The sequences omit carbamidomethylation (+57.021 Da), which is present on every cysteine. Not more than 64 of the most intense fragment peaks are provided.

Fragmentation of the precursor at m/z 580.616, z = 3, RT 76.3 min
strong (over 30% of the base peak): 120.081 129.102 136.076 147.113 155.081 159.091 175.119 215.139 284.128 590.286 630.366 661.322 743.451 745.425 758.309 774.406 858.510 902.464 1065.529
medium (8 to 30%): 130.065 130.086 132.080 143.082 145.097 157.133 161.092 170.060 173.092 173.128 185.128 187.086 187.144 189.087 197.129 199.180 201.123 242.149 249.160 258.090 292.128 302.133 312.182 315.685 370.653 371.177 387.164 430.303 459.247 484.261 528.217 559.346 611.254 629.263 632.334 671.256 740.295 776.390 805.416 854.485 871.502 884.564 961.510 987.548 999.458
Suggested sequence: STWNSVYQLAMFHR
Chance of being right: 99%
Close rivals: none in contention
Elemental formula: C79H114N22O21S
Calculated mass: 1738.8250 Da
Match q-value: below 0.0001
Precursor neutral mass: 1738.826 Da
Order taken from the database: S1-T2, W3-V6
Assignments: 120.081 is immonium F, 136.076 is immonium Y, 159.091 is immonium W, 161.092 is a2, 175.119 is y1, 189.087 is b2, 312.182 is y2, 459.247 is y3, 590.286 is y4, 661.322 is y5, 774.406 is y6, 902.464 is y7, 1065.529 is y8
Likely also present: ATELWEAIVK, charge 2, m/z 580.32; its peaks: 147.113 is y1, 173.092 is b2, 302.133 is b3, 430.303 is y4, 559.346 is y5, 745.425 is y6, 858.510 is y7, 987.548 is y8

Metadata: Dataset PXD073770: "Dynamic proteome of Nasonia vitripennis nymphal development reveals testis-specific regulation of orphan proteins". The analysed material came from Nasonia vitripennis. The protein sample was treated with trypsin for digestion. Run on Q Exactive HF.